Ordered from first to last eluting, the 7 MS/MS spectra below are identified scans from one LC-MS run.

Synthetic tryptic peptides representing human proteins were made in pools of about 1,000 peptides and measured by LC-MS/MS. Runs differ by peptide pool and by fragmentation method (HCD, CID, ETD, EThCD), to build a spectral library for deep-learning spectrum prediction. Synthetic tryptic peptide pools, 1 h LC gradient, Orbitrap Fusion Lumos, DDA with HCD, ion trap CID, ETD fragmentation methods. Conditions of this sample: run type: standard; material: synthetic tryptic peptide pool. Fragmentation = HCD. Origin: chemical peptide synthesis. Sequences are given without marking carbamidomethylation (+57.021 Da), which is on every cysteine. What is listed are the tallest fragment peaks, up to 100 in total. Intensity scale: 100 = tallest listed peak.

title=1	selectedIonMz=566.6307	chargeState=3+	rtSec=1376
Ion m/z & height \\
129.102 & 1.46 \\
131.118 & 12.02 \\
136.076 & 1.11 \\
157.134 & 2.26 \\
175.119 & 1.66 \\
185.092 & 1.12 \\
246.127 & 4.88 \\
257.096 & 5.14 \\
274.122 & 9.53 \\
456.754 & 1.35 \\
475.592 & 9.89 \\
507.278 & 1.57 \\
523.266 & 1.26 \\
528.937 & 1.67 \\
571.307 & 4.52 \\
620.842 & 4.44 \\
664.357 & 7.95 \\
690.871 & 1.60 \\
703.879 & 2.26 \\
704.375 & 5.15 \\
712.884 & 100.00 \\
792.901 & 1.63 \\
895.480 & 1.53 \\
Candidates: {"LCPSVQTPQVQRER": "secure"}
Modifications: only the fixed ones
Formula: C70H120N24O23S
Precursor error: +1.4 ppm
Explained intensity: 86%
Backbone bonds with an ion: 8 of 13
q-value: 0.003
Residues whose order the peaks leave open: P8-E13
Peak annotations: 175.119 (y_1), 185.092 (internal PS), 246.127 (a_2), 274.122 (b_2), 456.754 (y_7²⁺), 475.592 (y_12³⁺), 507.278 (y_8²⁺), 528.937 (y_13³⁺), 571.307 (y_9²⁺), 620.842 (y_10²⁺), 664.357 (y_11²⁺), 703.879 (y_12-H2O²⁺), 704.375 (y_12-NH3²⁺), 712.884 (y_12²⁺), 792.901 (y_13²⁺), 895.480 (y_7-NH3)

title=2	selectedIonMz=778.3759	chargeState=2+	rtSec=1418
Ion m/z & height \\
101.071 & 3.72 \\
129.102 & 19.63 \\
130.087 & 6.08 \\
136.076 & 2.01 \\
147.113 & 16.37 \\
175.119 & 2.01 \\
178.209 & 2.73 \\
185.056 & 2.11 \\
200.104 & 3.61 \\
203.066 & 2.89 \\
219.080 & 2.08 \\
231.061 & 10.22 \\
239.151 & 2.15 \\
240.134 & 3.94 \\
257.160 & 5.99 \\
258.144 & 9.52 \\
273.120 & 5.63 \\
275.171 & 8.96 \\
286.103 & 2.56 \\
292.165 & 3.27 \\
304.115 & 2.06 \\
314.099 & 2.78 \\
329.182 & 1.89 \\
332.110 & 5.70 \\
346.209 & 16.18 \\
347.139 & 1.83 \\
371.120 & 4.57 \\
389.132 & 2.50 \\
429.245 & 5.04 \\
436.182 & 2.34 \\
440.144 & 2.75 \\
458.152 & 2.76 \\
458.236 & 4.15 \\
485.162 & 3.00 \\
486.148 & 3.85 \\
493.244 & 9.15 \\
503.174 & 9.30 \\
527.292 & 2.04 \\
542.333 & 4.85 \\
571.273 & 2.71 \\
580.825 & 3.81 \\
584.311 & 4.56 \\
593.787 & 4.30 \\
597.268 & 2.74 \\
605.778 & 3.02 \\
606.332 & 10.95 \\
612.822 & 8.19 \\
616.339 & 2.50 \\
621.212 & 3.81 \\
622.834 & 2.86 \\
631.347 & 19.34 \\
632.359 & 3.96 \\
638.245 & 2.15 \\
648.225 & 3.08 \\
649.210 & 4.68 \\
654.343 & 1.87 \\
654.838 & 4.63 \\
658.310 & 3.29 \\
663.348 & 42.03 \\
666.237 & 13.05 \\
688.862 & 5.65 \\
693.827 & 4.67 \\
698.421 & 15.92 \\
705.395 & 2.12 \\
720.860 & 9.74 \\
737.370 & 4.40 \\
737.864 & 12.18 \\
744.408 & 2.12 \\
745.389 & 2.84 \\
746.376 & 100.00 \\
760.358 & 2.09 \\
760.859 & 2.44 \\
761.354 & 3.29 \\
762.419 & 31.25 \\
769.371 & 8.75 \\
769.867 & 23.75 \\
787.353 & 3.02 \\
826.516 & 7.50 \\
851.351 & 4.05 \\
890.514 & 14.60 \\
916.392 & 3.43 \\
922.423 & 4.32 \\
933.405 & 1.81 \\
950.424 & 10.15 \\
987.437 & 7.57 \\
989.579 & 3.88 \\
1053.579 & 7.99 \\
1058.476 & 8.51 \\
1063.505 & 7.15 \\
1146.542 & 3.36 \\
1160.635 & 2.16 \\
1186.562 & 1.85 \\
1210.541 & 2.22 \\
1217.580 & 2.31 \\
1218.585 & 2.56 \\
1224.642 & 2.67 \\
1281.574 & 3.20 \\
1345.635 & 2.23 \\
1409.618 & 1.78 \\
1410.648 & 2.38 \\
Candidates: {"DDTGNYKGVLM(ox)AQK": "secure"}
Modifications: oxidation on M11
Formula: C65H106N18O24S
Precursor error: +1.6 ppm
Explained intensity: 84%
Backbone bonds with an ion: 13 of 13
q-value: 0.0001
Residues whose order the peaks leave open: none
Peak annotations: 101.071 (imm. Q), 129.102 (y_1-H2O), 130.087 (y_1-NH3), 136.076 (imm. Y), 147.113 (y_1), 200.104 (internal AQ), 203.066 (a_2), 219.080 (internal M(ox)A), 231.061 (b_2), 257.160 (y_2-H2O), 258.144 (y_2-NH3), 273.120 (internal TGN), 275.171 (y_2), 292.165 (internal YK), 304.115 (a_3), 314.099 (b_3-H2O), 329.182 (y_3-NH3), 332.110 (b_3), 346.209 (y_3), 347.139 (internal M(ox)AQ), 371.120 (b_4-H2O), 389.132 (b_4), 429.245 (y_4-CH4SO), 436.182 (internal TGNY), 485.162 (b_5-H2O), 486.148 (b_5-NH3), 493.244 (y_4), 503.174 (b_5), 527.292 (y_9²⁺), 542.333 (y_5-CH4SO), 580.825 (y_11-CH4SO²⁺), 584.311 (y_10²⁺), 597.268 (b_11-NH3²⁺), 605.778 (b_11²⁺), 606.332 (y_5), 612.822 (y_11²⁺), 631.347 (y_12-CH4SO²⁺), 638.245 (a_6), 648.225 (b_6-H2O), 649.210 (b_6-NH3), 654.343 (y_12-H2O²⁺), 654.838 (y_12-NH3²⁺), 663.348 (y_12²⁺), 666.237 (b_6), 688.862 (y_13-CH4SO²⁺), 698.421 (y_7-CH4SO), 705.395 (y_6), 720.860 (y_13²⁺), 745.389 (y_7-NH3), 746.376 (precursor-CH4SO²⁺), 762.419 (y_7), 769.371 (precursor-H2O²⁺), 769.867 (precursor-NH3²⁺), 826.516 (y_8-CH4SO), 851.351 (b_8), 890.514 (y_8), 922.423 (a_9), 933.405 (b_9-NH3), 950.424 (b_9), 989.579 (y_9-CH4SO), 1053.579 (y_9), 1063.505 (b_10), 1146.542 (b_11-CH4SO), 1160.635 (y_11-CH4SO), 1210.541 (b_11), 1217.580 (b_12-CH4SO), 1218.585 (b_12-CH4SO iso1), 1224.642 (y_11), 1281.574 (b_12), 1345.635 (b_13-CH4SO)

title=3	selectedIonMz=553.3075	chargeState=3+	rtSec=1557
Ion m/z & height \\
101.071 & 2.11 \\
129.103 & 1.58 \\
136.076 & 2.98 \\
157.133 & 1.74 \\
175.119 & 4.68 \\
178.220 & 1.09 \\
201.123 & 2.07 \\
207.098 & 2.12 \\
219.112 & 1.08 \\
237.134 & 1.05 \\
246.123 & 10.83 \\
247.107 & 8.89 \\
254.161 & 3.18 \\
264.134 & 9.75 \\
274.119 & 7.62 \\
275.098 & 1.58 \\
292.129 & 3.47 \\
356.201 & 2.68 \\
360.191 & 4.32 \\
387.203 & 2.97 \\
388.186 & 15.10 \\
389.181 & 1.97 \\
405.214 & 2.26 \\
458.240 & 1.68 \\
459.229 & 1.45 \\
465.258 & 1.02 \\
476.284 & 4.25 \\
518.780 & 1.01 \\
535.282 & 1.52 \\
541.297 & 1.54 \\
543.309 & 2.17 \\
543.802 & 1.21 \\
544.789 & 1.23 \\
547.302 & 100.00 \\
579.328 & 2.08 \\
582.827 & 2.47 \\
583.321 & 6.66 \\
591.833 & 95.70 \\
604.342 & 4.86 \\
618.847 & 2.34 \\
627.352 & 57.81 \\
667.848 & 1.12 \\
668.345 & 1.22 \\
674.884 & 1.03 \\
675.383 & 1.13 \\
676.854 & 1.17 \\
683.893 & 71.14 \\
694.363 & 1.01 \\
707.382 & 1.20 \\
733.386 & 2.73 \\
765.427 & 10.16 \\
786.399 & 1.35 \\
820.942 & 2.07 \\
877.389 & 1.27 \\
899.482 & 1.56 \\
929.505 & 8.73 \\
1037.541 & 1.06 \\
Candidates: {"QYLAPRPVEQSTIR": "secure"}
Modifications: none
Formula: C73H120N22O22
Precursor error: +3.6 ppm
Explained intensity: 68%
Backbone bonds with an ion: 9 of 13
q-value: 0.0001
Residues whose order the peaks leave open: A4-P5, P7-V8, S11-I13
Peak annotations: 101.071 (a_1), 136.076 (imm. Y), 175.119 (y_1), 254.161 (internal PR), 264.134 (a_2), 274.119 (b_2-H2O), 292.129 (b_2), 356.201 (b_6-H2O²⁺), 387.203 (b_3-H2O), 388.186 (b_3-NH3), 405.214 (b_3), 458.240 (b_4-H2O), 459.229 (b_4-NH3), 465.258 (y_8²⁺), 476.284 (y_4), 518.780 (b_9-H2O²⁺), 543.309 (y_9²⁺), 543.802 (y_9²⁺ iso1), 547.302 (precursor-H2O³⁺), 579.328 (internal PRPVE), 604.342 (y_5), 618.847 (y_11-NH3²⁺), 627.352 (y_11²⁺), 674.884 (y_12-H2O²⁺), 675.383 (y_12-NH3²⁺), 676.854 (b_12-H2O²⁺), 683.893 (y_12²⁺), 707.382 (internal PRPVEQ), 733.386 (y_6), 765.427 (y_13²⁺), 929.505 (y_8), 1037.541 (b_9-NH3)

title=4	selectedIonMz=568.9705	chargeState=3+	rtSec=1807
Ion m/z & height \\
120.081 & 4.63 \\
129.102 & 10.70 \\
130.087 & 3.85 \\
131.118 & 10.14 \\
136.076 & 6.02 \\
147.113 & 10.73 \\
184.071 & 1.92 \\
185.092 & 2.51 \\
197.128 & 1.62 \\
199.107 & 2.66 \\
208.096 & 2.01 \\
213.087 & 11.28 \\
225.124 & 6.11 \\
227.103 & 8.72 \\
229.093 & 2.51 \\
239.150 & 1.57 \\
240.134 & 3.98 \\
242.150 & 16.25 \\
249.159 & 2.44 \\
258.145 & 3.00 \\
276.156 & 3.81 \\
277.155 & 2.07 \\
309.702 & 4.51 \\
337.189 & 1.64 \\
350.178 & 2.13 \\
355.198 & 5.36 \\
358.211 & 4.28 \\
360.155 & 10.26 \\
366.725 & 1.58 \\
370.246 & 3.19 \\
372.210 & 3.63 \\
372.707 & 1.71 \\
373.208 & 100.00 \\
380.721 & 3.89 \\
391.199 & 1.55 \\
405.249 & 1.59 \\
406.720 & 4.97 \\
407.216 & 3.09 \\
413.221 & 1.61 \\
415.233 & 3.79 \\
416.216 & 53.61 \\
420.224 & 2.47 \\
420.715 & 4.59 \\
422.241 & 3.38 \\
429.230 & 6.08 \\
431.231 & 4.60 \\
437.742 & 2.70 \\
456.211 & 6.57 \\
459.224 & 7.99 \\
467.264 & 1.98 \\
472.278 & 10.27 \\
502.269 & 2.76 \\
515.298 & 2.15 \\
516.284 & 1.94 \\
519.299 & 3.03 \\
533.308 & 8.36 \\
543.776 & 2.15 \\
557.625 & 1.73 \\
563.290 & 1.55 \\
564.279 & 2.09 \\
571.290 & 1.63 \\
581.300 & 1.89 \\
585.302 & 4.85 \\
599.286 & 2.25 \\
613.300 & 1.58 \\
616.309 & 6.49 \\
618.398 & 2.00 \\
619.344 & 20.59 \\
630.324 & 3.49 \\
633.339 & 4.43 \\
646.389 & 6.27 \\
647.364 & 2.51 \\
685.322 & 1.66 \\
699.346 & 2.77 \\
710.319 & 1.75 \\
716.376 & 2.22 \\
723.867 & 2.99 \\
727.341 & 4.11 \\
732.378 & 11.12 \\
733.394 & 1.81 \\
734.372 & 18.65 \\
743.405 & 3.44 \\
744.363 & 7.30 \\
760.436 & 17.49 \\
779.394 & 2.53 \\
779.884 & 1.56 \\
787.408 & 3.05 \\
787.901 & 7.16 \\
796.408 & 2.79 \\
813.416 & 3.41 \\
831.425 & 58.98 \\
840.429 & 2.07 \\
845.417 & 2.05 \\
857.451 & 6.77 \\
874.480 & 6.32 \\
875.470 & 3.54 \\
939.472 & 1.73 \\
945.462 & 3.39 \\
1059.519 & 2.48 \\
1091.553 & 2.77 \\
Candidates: {"LQKYINNPDFVPEK": "secure"}
Modifications: none
Formula: C79H121N19O23
Precursor error: +0.8 ppm
Explained intensity: 79%
Backbone bonds with an ion: 13 of 13
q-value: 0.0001
Residues whose order the peaks leave open: none
Peak annotations: 120.081 (imm. F), 129.102 (y_1-H2O), 130.087 (y_1-NH3), 136.076 (imm. Y), 147.113 (y_1), 185.092 (internal PD-CO), 197.128 (internal VP), 199.107 (internal PE-CO), 213.087 (internal PD), 225.124 (b_2-NH3), 227.103 (internal PE), 229.093 (internal NN), 242.150 (b_2), 249.159 (internal YI-CO), 258.145 (y_2-H2O), 276.156 (y_2), 277.155 (internal YI), 355.198 (y_3-H2O), 360.155 (internal PDF), 370.246 (b_3), 372.210 (b_6-NH3²⁺), 372.707 (b_6-NH3²⁺ iso1), 373.208 (y_3), 380.721 (b_6²⁺), 391.199 (internal YIN), 405.249 (internal KYI), 407.216 (y_7-H2O²⁺), 416.216 (y_7²⁺), 420.224 (internal QKY), 429.230 (b_7-NH3²⁺), 437.742 (b_7²⁺), 459.224 (internal PDFV), 472.278 (y_4), 515.298 (b_4-H2O), 516.284 (b_4-NH3), 519.299 (internal KYIN), 533.308 (b_4), 543.776 (b_9²⁺), 563.290 (precursor-NH3³⁺), 618.398 (a_5), 619.344 (y_5), 646.389 (b_5), 685.322 (internal PDFVPE), 723.867 (y_12-NH3²⁺), 732.378 (y_12²⁺), 734.372 (y_6), 743.405 (b_6-NH3), 760.436 (b_6), 787.408 (y_13-H2O²⁺), 787.901 (y_13-NH3²⁺), 796.408 (y_13²⁺), 813.416 (y_7-H2O), 831.425 (y_7), 857.451 (b_7-NH3), 874.480 (b_7), 875.470 (b_7 iso1), 945.462 (y_8), 1059.519 (y_9)

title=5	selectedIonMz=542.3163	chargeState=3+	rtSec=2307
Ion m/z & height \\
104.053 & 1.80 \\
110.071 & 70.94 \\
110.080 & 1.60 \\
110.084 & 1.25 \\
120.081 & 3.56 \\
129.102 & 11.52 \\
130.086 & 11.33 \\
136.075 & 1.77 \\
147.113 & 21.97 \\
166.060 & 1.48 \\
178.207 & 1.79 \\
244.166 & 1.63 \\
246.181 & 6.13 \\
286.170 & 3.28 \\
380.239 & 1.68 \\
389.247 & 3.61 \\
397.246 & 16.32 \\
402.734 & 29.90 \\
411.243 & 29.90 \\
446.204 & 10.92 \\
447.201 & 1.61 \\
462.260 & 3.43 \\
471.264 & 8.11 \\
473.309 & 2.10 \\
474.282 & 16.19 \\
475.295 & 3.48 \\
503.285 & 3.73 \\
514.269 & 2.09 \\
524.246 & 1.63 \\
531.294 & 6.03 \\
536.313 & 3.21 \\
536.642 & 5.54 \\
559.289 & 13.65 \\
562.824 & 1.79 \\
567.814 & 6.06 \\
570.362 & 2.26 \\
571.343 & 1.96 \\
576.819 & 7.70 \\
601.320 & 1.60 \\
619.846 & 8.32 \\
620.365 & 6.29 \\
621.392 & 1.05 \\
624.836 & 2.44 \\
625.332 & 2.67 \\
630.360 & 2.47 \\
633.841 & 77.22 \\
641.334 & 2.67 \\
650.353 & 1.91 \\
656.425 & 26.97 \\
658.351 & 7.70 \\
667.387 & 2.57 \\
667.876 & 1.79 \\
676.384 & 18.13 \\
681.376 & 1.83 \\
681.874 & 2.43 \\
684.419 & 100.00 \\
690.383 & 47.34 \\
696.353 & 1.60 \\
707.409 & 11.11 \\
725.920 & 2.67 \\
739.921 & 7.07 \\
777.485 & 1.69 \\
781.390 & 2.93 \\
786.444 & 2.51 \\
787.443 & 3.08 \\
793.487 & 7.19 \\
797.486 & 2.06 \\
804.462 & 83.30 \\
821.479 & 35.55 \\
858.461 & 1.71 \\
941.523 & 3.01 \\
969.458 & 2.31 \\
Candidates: {"RFLGPLHPSFNLVK": "secure"}
Modifications: none
Formula: C78H121N21O17
Precursor error: +1.3 ppm
Explained intensity: 87%
Backbone bonds with an ion: 10 of 13
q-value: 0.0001
Residues whose order the peaks leave open: R1-G4
Peak annotations: 110.071 (imm. H), 120.081 (imm. F), 129.102 (y_1-H2O), 130.086 (y_1-NH3), 147.113 (y_1), 246.181 (y_2), 286.170 (b_5²⁺), 402.734 (y_7²⁺), 411.243 (b_7²⁺), 446.204 (internal PSFN), 447.201 (internal PSFN iso1), 462.260 (y_8-H2O²⁺), 471.264 (y_8²⁺), 473.309 (y_4), 474.282 (b_4), 503.285 (b_9²⁺), 536.313 (precursor-H2O³⁺), 536.642 (precursor-NH3³⁺), 559.289 (internal PSFNL), 567.814 (b_10-H2O²⁺), 576.819 (b_10²⁺), 624.836 (b_11-H2O²⁺), 625.332 (b_11-NH3²⁺), 633.841 (b_11²⁺), 656.425 (a_6), 658.351 (internal PSFNLV), 667.387 (b_6-NH3), 681.376 (b_12-H2O²⁺), 681.874 (b_12-NH3²⁺), 684.419 (b_6), 690.383 (b_12²⁺), 707.409 (y_6), 725.920 (y_13-H2O²⁺), 739.921 (b_13²⁺), 786.444 (y_7-H2O), 787.443 (y_7-NH3), 793.487 (a_7), 804.462 (y_7), 821.479 (b_7), 941.523 (y_8)

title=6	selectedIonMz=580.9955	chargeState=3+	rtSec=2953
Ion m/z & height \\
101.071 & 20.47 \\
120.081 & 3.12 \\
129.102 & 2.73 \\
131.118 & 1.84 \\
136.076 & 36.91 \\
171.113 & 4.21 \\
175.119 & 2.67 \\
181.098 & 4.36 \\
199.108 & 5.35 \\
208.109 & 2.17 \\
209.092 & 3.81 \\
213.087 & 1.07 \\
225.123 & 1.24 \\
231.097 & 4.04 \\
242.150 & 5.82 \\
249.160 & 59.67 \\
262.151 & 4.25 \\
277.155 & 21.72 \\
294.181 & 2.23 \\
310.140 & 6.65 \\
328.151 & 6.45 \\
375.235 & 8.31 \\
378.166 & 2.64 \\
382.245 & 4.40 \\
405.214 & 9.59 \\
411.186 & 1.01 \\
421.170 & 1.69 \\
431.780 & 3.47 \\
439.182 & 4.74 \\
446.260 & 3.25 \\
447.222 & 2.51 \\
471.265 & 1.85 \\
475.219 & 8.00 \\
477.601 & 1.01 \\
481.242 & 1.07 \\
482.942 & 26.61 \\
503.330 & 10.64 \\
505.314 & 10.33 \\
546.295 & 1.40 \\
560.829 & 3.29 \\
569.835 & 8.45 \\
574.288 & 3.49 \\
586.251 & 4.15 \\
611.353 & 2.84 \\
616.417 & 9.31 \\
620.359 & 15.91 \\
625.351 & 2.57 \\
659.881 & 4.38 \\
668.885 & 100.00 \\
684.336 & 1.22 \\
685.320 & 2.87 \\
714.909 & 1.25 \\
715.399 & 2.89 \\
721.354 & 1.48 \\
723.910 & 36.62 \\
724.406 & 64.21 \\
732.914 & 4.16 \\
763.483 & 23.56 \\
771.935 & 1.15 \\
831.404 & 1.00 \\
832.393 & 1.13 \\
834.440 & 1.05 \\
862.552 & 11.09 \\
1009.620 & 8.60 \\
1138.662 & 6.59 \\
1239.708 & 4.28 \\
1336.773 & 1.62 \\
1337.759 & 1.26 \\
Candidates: {"YLQPTEFVFLKISR": "secure"}
Modifications: none
Formula: C84H129N19O21
Precursor error: +2.1 ppm
Explained intensity: 88%
Backbone bonds with an ion: 12 of 13
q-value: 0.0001
Residues whose order the peaks leave open: Y1-L2
Peak annotations: 101.071 (imm. Q), 120.081 (imm. F), 136.076 (imm. Y), 171.113 (internal PT-CO), 175.119 (y_1), 181.098 (internal PT-H2O), 199.108 (internal PT), 213.087 (internal TE-H2O), 231.097 (internal TE), 242.150 (internal LQ), 249.160 (a_2), 262.151 (y_2), 277.155 (b_2), 310.140 (internal PTE-H2O), 328.151 (internal PTE), 375.235 (y_3), 378.166 (internal TEF), 382.245 (y_6²⁺), 405.214 (b_3), 431.780 (y_7²⁺), 446.260 (y_11³⁺), 475.219 (internal PTEF), 503.330 (y_4), 505.314 (y_8²⁺), 560.829 (y_9-H2O²⁺), 569.835 (y_9²⁺), 574.288 (internal PTEFV), 611.353 (y_10-H2O²⁺), 616.417 (y_5), 620.359 (y_10²⁺), 659.881 (y_11-H2O²⁺), 668.885 (y_11²⁺), 721.354 (internal PTEFVF), 723.910 (y_12-H2O²⁺), 724.406 (y_12-NH3²⁺), 732.914 (y_12²⁺), 763.483 (y_6), 862.552 (y_7), 1009.620 (y_8), 1138.662 (y_9), 1239.708 (y_10), 1336.773 (y_11), 1337.759 (y_11 iso1)

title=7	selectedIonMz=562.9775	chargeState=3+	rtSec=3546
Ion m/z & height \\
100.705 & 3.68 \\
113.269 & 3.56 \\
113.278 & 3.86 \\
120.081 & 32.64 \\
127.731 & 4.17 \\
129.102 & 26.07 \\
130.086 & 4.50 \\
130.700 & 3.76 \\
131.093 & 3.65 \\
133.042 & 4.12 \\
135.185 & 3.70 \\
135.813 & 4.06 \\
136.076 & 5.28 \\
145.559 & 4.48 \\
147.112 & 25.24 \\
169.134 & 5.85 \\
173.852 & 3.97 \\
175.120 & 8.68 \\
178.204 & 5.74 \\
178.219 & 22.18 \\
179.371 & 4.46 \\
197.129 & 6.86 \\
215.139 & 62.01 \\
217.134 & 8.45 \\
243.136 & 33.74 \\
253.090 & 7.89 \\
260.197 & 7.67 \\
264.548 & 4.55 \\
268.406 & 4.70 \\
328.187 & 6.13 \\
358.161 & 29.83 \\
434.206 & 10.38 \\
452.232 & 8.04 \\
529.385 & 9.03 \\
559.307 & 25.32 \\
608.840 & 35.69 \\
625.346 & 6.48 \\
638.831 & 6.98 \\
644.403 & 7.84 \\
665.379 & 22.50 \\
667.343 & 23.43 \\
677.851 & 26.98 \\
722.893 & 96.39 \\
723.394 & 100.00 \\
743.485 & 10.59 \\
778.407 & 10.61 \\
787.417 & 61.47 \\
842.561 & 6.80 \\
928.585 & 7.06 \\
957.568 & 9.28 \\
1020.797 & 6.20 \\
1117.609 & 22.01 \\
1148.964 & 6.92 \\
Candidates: {"LEDLVCDVVDRILK": "secure"}
Modifications: only the fixed ones
Formula: C73H127N19O24S
Precursor error: +5.0 ppm
Explained intensity: 70%
Backbone bonds with an ion: 12 of 13
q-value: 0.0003
Residues whose order the peaks leave open: R11-I12
Peak annotations: 129.102 (y_1-H2O), 130.086 (y_1-NH3), 133.042 (imm. C(cam)), 147.112 (y_1), 215.139 (a_2), 243.136 (b_2), 260.197 (y_2), 328.187 (internal DLV), 358.161 (b_3), 529.385 (y_4), 559.307 (y_9²⁺), 608.840 (y_10²⁺), 644.403 (y_5), 665.379 (y_11²⁺), 722.893 (y_12²⁺), 723.394 (y_12²⁺ iso1), 743.485 (y_6), 778.407 (y_13-H2O²⁺), 787.417 (y_13²⁺), 842.561 (y_7), 957.568 (y_8), 1117.609 (y_9)